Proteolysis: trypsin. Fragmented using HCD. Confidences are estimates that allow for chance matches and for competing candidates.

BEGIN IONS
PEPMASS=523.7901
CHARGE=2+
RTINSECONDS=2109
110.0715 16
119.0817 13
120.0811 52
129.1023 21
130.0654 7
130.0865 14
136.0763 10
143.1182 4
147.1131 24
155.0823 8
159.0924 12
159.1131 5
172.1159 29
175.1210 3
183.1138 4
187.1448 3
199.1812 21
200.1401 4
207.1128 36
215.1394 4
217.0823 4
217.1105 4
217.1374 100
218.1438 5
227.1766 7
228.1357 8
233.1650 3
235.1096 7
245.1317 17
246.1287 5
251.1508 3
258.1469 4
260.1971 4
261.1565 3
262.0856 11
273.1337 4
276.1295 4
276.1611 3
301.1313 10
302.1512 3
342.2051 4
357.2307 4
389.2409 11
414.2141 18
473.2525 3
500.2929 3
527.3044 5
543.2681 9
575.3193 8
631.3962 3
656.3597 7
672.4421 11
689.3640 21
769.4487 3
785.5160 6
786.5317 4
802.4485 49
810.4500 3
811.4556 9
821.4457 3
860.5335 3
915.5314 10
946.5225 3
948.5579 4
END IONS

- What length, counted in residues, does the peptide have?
  8 residues in total.

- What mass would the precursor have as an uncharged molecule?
  The m/z less the proton mass (1.00728), all multiplied by 2, is 1045.566 Da.

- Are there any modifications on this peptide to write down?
  Negative.

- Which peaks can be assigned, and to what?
  y1-H2O at 129.1023 | y1-NH3 at 130.0865 | y1 at 147.1131 | Imm-W at 159.0924 | a2 at 217.1374 | b2 at 245.1317 | y2-H2O at 258.1469 | y3 at 389.2409 | int INW at 414.2141 | y4 at 575.3193 | y5 at 689.3640 | y6 at 802.4485 | y7 at 915.5314

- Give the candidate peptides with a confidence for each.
  MIINWLEK, probability 0.99

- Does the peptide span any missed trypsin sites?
  Count: 0.

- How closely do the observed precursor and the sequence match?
  The theoretical value, m/z 523.7888, yields a relative error of +2.5 ppm.

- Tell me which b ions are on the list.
  b2.